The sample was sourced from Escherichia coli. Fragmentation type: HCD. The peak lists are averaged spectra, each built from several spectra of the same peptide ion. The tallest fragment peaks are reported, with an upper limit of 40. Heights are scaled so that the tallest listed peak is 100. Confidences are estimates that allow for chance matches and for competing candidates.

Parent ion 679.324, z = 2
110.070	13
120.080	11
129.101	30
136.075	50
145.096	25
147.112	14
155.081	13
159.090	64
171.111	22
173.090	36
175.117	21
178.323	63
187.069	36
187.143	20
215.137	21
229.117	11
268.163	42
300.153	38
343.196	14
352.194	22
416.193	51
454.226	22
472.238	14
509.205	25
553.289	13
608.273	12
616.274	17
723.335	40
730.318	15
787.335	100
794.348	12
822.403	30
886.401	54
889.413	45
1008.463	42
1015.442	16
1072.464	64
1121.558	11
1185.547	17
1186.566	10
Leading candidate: ATLGEVGNAEHM[+15.9949]L
Estimated probability: 0.99
Not ruled out: none
Modified residues: oxidation on M12
Elemental formula: C56H92N16O21S
Theoretical neutral mass: 1356.6344 Da
Cleavages seen: 8 of 12
Protein: Large ribosomal subunit protein uL2 (rplB, P60422)
Position in protein: 190-202
Organism: Escherichia coli
Order not shown by the fragments: A1-T2, A9-E10, H11-L13
Fragment ions: 416.19 [y3] | 616.27 [y5] | 730.32 [y6] | 787.34 [y7] | 886.40 [y8] | 1015.44 [y9] | 1072.46 [y10] | 1185.55 [y11] | 173.09 [b2] | 343.20 [b4] | 472.24 [b5] | 215.14 [y2-CH4SO] | 352.19 [y3-CH4SO] | 723.34 [y7-CH4SO] | 822.40 [y8-CH4SO] | 1008.46 [y10-CH4SO] | 1121.56 [y11-CH4SO] | 155.08 [b2-H2O] | 268.16 [b3-H2O] | 454.23 [b5-H2O] | 553.29 [b6-H2O] | 145.10 [a2] | 171.11 [int(LG)] | 187.07 [int(GE)] | 229.12 [int(EV)] | 300.15 [int(LGE)] | 110.07 [imm H] | 1186.57 [y11 isotope]